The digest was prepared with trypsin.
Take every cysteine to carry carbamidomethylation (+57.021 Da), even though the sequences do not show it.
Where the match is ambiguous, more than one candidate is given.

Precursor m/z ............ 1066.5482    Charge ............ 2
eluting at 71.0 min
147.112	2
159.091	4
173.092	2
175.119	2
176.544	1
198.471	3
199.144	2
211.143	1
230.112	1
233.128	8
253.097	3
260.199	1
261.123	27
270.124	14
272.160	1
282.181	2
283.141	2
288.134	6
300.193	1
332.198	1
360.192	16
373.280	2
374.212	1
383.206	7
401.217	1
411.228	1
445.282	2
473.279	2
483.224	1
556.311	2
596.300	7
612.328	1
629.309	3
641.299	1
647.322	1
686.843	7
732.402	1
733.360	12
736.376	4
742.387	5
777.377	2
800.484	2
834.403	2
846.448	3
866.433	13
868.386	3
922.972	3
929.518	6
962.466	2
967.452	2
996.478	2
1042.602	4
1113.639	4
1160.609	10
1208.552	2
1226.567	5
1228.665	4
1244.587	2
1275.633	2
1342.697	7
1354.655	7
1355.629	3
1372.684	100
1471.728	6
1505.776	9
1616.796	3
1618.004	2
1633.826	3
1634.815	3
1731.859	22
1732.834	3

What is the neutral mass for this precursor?
In daltons, 2131.082, from (m/z − 1.00728) × 2.

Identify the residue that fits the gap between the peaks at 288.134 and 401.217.
Measured gap 113.083 versus residue mass 113.084: a match to leucine or isoleucine (L/I).

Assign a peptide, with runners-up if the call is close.
WTLPYVPDSNLLHGQTYK
Match probability: 99%

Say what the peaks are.
- y12, 1372.68
- internal PY, 261.12
- y15, 1731.86
- internal PYV, 360.19
- b2-H2O, 270.12
- y15++, 866.43
- y6, 733.36
- y10, 1160.61
- internal PY-CO, 233.13
- b3-H2O, 383.21
- y12-H2O, 1354.66
- y12++, 686.84
- y5, 596.30
- y13, 1471.73
- b2, 288.13
- b6-H2O, 742.39
- y13++, 736.38
- immonium W, 159.09
- y11-H2O++, 629.31
- y7, 846.45
- y14, 1634.82
- y14-H2O, 1616.80
- y16++, 922.97
- y1, 147.11
- y11, 1275.63
- internal LP, 211.14
- b3, 401.22
- y3, 411.23
- internal QT, 230.11
Further peaks fit a co-eluting peptide: VVTAQQYNDALEAENILIK (2+), giving b2 199.14, b3 300.19, y3 373.28, y7 800.48, y13 1505.78, y14 1633.83